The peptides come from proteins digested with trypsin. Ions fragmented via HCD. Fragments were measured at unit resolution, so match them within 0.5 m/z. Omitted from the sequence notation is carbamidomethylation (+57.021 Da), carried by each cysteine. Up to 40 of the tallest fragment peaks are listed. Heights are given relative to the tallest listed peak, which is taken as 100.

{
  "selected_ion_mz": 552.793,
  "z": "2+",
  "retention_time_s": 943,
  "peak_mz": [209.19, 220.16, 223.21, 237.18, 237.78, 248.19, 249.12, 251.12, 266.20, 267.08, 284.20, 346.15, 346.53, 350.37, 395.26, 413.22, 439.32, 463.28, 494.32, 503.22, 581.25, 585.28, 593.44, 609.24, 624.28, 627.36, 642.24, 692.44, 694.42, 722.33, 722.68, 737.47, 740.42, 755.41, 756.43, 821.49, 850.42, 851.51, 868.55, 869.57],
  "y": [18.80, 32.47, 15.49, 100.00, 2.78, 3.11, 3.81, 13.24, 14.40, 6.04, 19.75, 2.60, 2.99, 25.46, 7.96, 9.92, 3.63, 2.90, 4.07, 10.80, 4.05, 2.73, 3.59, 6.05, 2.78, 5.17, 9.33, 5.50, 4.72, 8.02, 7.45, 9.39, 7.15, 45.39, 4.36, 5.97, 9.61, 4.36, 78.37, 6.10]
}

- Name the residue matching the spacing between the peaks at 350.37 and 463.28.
  Observed difference: 112.91. Matching residue: leucine or isoleucine (L/I). Residue mass: 113.08.

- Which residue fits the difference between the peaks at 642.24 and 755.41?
  The separation is 113.17, consistent with leucine or isoleucine (L/I) at residue mass 113.08.

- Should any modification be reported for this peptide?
  No, there is none to report.

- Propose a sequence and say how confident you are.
  VHILNDEHK
Assignment confidence: almost certain
Not ruled out: nothing close

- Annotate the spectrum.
  209.19,a2
223.21,b4-H2O^2
237.18,b2
266.20,y2-H2O
284.20,y2
350.37,b3
395.26,y3-H2O
413.22,y3
463.28,b4
503.22,y8^2
624.28,y5-H2O
642.24,y5
692.44,b6
737.47,y6-H2O
755.41,y6
756.43,y6+i
821.49,b7
850.42,y7-H2O
868.55,y7
869.57,y7+i